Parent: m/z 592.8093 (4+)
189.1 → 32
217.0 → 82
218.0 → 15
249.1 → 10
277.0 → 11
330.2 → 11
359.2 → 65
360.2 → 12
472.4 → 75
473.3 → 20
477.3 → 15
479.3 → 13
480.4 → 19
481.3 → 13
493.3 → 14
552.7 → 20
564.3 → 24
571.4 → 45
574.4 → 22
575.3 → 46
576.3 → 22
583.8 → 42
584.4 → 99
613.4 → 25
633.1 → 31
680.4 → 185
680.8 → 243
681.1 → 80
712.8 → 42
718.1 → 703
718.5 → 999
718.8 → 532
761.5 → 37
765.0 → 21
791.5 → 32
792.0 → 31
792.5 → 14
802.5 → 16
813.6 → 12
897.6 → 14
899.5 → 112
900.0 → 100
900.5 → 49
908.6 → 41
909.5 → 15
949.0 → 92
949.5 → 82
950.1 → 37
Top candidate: SEISDLLRPEHYDLEVLSPR
Estimated probability: 99%
Modifications: none; Error: +0.4 ppm; Intensity explained: 42%; Backbone bonds with an ion: 5 of 19; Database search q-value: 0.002; From protein: DNA-directed RNA polymerase subunit alpha (rpoA, A0A1E7YTV7); Residues: 2-21; Organism: Acidithiobacillus caldus; Observed mass: 2367.208 Da
Peak assignments:
189.1  a2
217.0  b2
359.2  y3
360.2  y3 iso1
472.4  y4
473.3  y4 iso1
571.4  y5
680.8  y17+++
718.5  y18+++
899.5  b15++
949.0  b16++

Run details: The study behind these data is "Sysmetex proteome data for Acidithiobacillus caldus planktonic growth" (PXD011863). The analysed material came from Acidithiobacillus caldus. Sample conditions: material: planktonic cells. The peptides result from digestion with trypsin. Spectra from LTQ Orbitrap Elite. MS2 resolution: low (0.5 m/z tolerance).